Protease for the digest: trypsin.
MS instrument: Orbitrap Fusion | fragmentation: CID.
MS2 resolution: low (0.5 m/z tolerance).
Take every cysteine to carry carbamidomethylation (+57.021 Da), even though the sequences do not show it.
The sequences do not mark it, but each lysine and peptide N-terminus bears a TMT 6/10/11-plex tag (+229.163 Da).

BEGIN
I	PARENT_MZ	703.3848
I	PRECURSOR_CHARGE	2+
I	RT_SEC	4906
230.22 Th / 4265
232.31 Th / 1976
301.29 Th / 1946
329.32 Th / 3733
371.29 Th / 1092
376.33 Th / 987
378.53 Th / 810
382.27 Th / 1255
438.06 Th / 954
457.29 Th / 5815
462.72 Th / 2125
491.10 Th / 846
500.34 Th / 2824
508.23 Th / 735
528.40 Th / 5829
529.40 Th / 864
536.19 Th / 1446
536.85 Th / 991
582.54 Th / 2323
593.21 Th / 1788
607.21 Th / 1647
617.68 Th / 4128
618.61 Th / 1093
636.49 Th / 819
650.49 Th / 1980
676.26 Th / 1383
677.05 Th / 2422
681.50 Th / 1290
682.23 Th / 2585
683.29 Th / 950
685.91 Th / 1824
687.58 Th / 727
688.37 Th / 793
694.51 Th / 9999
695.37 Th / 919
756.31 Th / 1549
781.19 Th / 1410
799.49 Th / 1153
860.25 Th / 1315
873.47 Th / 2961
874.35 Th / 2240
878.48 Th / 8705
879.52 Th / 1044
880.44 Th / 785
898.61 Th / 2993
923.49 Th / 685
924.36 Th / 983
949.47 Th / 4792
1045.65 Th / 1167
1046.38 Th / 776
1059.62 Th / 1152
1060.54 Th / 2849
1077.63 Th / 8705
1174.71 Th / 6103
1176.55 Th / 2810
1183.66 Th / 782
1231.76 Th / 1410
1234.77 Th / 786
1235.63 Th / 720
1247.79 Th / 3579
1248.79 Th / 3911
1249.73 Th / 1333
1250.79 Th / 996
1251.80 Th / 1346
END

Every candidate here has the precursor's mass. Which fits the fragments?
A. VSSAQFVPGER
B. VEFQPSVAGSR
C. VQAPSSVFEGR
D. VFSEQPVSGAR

C, sequence VQAPSSVFEGR. How many b and y ions match? 4 for A, 3 for B, 16 for C and 3 for D.

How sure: 99%
Peak assignments: 232.31 = y2 | 508.23 = y4 | 878.48 = y8 | 949.47 = y9 | 1077.63 = y10 | 329.32 = b1 | 457.29 = b2 | 528.40 = b3 | 799.49 = b6 | 898.61 = b7 | 1045.65 = b8 | 1174.71 = b9 | 1231.76 = b10 | 1059.62 = y10-H2O | 1060.54 = y10-NH3 | 301.29 = a1 | 500.34 = a3 | 529.40 = b3 iso1 | 879.52 = y8 iso1